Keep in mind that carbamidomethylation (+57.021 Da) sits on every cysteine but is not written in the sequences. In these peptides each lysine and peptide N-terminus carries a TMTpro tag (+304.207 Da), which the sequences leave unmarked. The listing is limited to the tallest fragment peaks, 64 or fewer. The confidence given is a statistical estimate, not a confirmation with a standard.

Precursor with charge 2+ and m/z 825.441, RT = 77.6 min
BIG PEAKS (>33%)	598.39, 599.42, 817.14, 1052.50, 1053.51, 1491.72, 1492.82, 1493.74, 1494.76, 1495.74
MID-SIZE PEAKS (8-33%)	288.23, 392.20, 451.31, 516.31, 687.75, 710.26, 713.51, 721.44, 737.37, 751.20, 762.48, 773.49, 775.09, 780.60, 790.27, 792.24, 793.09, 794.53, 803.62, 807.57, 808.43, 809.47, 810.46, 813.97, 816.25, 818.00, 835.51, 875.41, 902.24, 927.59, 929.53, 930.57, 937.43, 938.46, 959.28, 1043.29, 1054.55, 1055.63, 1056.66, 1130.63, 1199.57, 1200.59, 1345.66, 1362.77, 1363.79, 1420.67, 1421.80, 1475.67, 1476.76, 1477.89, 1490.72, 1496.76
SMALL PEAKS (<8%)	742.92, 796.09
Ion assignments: 451.31 [y1+ +K]; 598.39 [y2+ +F]; 713.51 [y3+ +D]; 929.53 [y5+ +SE]; 1130.63 [y7+ +SN]; 392.20 [b1+ +S]; 721.44 [b4+ +QSN]; 937.43 [b6+ +SE]; 1052.50 [b7+ +D]; 1199.57 [b8+ +F]; 599.42 [y2+ isotope]; 930.57 [y5+ isotope]; 938.46 [b6+ isotope]; 1053.51 [b7+ isotope]
Leading candidate: SQSNSEDFK - high, 99%
Molecular formula: C58[13C]14H114N14[15N]4O25
Explained intensity: 30%
Cleavages seen: 6 of 8
From protein: Ras GTPase-activating protein nGAP (RASAL2, Q9UJF2)
Position in protein: 814-822
Neutral mass: 1648.867 Da
Residues the ladder does not order: S3-N4, S5-E6

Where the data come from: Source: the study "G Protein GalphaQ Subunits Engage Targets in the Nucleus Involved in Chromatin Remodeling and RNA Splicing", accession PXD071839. Organism: Homo sapiens. Conditions of this sample: strain: HEK293A; material: cells; extract: streptavidin pulldown of biotinylated proteins; multiplexed conditions: Galphaq(Q209L)-TurboID, Galphaq(wild type)-TurboID, TurboID-CaaX control. Digested with trypsin. The peptide ions were fragmented by CID; the mass spectrometer was Orbitrap Fusion. Expect fragment mass errors of up to 0.5 m/z.